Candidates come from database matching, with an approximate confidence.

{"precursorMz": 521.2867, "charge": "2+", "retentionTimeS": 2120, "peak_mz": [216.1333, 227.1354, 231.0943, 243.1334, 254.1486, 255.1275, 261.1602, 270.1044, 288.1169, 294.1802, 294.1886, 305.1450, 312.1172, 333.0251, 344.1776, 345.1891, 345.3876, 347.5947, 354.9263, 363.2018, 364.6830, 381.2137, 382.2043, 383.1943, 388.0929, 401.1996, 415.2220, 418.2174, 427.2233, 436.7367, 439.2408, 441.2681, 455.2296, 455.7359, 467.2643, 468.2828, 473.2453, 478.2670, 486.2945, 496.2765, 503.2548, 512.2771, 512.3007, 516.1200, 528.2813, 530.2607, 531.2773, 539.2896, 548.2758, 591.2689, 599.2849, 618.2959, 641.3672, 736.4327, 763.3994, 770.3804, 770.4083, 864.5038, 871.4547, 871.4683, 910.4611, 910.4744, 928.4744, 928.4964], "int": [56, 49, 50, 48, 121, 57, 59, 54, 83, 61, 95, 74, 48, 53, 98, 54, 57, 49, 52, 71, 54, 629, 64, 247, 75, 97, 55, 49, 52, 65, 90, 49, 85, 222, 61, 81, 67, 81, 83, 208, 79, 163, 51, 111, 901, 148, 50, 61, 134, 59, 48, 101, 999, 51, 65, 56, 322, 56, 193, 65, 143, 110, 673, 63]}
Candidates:
1) LGTELFSKF (almost certain, 99%)
Elemental formula: C50H76N10O14
Share of listed intensity explained: 64%
Backbone bonds with an ion: 7 of 8
Taxon: Mus musculus
Stretches of unproven order: K8-F9
Assignments:
y2 294.1802
y3 381.2137
y4 528.2813
y5 641.3672
y6 770.4083
y7 871.4547
y8 928.4744
b4 401.1996
y3-H2O 363.2018
y7-H2O++ 427.2233
y8-H2O 910.4611
y8-H2O++ 455.7359
b3-H2O 254.1486
b4-H2O 383.1943
b5-H2O 496.2765
p-H2O++ 512.2771
int. SK 216.1333
int. EL 243.1334
int. LF 261.1602
int. GTE 288.1169

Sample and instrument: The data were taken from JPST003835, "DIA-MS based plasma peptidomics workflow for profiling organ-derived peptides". The origin of the sample is Mus musculus. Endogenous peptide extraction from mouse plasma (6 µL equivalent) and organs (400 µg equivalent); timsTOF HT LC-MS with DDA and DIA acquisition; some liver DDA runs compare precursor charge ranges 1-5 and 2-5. Experimental condition: material: plasma; extract: endogenous peptide extract. The spectra come from peptides that were not subjected to protease digestion. Recorded on timsTOF HT.